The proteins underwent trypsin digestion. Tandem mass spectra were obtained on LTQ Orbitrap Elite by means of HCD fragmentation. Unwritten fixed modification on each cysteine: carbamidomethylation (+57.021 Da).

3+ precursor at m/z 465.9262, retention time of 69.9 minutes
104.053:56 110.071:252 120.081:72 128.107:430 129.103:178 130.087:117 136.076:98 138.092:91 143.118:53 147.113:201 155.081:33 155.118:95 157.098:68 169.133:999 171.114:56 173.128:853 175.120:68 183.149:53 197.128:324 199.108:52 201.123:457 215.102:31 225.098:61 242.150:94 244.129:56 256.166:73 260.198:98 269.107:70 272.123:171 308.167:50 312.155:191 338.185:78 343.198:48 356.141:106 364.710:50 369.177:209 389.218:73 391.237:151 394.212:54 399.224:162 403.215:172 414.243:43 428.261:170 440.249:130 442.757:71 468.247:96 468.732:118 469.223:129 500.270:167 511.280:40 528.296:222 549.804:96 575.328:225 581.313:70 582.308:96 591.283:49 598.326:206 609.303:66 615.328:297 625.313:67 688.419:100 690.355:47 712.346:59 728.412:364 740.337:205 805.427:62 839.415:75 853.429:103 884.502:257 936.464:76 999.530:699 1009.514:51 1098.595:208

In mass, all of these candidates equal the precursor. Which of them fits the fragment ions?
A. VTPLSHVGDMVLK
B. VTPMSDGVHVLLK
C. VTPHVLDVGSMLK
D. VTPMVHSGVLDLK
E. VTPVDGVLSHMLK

The answer is E.

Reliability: confident
Peak labels: 169.133 = int. PV-CO, 173.128 = a2, 999.530 = y9, 201.123 = b2, 728.412 = y6, 197.128 = int. PV, 615.328 = y5, 884.502 = y8, 110.071 = Imm-H, 528.296 = y4, 369.177 = int. PVDG, 1098.595 = y10, 598.326 = y11++, 147.113 = y1, 312.155 = int. PVD, 129.103 = y1-H2O, 272.123 = int. VDG, 500.270 = y9++, 399.224 = y11+++, 391.237 = y3, 469.223 = int. LSHM, 130.087 = y1-NH3, 356.141 = int. SHM, 260.198 = y2, 549.804 = y10++, 468.247 = int. PVDGV, 338.185 = int. LSH, 442.757 = y8++, 269.107 = int. HM, 157.098 = int. GV, 225.098 = int. SH, 171.114 = int. TP-CO, 104.053 = Imm-M, 199.108 = int. TP, 364.710 = y6++, 308.167 = y5++, 414.243 = y7++, 215.102 = int. VD